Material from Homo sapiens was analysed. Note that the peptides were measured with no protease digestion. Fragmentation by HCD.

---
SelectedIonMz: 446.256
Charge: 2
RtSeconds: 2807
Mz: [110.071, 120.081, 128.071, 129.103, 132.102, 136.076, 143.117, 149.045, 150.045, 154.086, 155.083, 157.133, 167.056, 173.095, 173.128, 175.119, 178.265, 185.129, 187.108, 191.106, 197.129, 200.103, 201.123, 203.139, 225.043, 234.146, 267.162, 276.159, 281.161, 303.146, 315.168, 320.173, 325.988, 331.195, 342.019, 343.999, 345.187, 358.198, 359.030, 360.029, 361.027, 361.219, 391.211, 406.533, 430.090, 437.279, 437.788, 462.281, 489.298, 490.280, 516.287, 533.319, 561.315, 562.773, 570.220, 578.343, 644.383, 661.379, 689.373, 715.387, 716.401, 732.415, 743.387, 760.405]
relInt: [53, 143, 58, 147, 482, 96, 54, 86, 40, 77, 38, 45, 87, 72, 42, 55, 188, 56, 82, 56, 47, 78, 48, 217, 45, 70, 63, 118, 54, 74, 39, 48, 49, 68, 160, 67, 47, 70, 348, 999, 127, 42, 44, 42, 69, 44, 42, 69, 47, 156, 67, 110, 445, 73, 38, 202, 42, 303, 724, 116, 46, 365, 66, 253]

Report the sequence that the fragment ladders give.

The neutral mass is 890.497 Da for the 2+ precursor at m/z 446.256.

y series, reading in from the C-terminus, initial value water plus a proton (19.018):
y1 132.102: +113.084 = L/I
y2 203.139: +71.037 = A
y3 331.195: +128.056 = Q
Gap from the last y ion to MH+: 560.31 = an unresolved gap

Start at 1.007 (a proton) and follow the b series from the N-terminus:
b2 320.173: +319.166 = a gap consistent with R + Y
b3 391.211: +71.038 = A
b4 490.280: +99.069 = V
b5 561.315: +71.035 = A
b6 689.373: +128.058 = Q
b7 760.405: +71.032 = A
How far from the last b ion to MH+ minus water? 113.09 = L/I

Combined: [319.166 Da]AVAQAL. These steps give only the mass of each gap. L stands for leucine or isoleucine, which have the same mass.

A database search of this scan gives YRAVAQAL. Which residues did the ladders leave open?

319.166 Da is YR, whose residues add up to 319.164.
Calculated mass 890.497 Da; observed 890.497 Da.

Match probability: 99%
Fragment matches:
y1: 132.10
y2: 203.14
y3: 331.20
b2: 320.17
b3: 391.21
b4: 490.28
b5: 561.32
b5²⁺: 281.16
b6: 689.37
b6²⁺: 345.19
b7: 760.41
y2-H2O: 185.13
b2-NH3: 303.15
b7-NH3: 743.39
a4: 462.28
a5: 533.32
a6: 661.38
a7: 732.42
immonium Y: 136.08